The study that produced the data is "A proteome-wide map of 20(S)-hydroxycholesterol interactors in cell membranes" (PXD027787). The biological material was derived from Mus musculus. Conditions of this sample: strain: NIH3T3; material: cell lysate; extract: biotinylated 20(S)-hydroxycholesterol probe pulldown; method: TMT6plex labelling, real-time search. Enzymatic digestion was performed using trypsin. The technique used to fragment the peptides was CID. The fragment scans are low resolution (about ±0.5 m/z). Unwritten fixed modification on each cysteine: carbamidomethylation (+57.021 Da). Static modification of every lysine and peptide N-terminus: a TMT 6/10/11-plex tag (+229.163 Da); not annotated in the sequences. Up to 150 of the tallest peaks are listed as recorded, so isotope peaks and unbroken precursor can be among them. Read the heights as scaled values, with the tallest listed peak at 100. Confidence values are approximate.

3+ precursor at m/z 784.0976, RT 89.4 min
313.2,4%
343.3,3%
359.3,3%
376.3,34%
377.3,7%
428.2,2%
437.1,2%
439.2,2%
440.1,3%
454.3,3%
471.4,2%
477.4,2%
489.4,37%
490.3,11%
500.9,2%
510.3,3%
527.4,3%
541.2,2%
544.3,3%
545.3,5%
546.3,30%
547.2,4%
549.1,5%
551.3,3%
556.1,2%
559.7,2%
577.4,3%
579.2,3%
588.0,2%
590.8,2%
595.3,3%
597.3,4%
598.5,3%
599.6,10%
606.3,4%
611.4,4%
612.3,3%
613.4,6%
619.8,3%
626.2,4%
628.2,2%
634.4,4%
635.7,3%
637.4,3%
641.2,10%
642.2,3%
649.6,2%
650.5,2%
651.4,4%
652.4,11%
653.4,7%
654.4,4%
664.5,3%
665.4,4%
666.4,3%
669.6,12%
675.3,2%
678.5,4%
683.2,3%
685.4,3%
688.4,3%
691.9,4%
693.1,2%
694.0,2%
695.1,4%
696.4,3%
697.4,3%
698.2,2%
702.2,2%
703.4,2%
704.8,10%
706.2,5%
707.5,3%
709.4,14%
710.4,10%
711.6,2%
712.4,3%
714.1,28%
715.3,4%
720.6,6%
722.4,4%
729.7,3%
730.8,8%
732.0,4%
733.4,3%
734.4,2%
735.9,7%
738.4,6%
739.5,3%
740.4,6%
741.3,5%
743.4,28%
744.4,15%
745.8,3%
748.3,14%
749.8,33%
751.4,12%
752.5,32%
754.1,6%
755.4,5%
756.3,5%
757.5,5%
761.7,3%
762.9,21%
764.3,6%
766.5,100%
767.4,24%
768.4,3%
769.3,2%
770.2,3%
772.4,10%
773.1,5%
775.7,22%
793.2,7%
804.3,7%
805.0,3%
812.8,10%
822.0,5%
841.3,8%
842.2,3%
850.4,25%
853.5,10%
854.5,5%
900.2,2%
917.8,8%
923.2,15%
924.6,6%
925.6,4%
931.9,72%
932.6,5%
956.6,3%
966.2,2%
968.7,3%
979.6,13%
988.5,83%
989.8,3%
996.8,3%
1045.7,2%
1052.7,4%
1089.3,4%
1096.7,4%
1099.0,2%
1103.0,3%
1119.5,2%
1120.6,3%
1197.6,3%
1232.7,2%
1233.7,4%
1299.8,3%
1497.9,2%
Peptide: ITNGQPQQTTGAASGGYIK 0.99
Modifications: only the fixed ones
Error: +0.7 ppm
Explained intensity: 50%
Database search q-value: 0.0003
Species: Mus musculus
Fragment assignments: 343.3 is b1 | 376.3 is y1 | 377.3 is y1 iso1 | 489.4 is y2 | 490.3 is y2 iso1 | 599.6 is b9^2+ | 652.4 is y3 | 669.6 is b11-H2O^2+ | 704.8 is b12-H2O^2+ | 709.4 is y4 | 714.1 is b12^2+ | 743.4 is b5 | 744.4 is b5 iso1 | 749.8 is b13^2+ | 766.5 is y5 | 767.4 is y5 iso1 | 850.4 is b16^2+ | 853.5 is y6 | 854.5 is y6 iso1 | 924.6 is y7 | 925.6 is y7 iso1 | 931.9 is b17^2+ | 988.5 is b18^2+ | 1052.7 is y9 | 1197.6 is b9 | 1497.9 is b13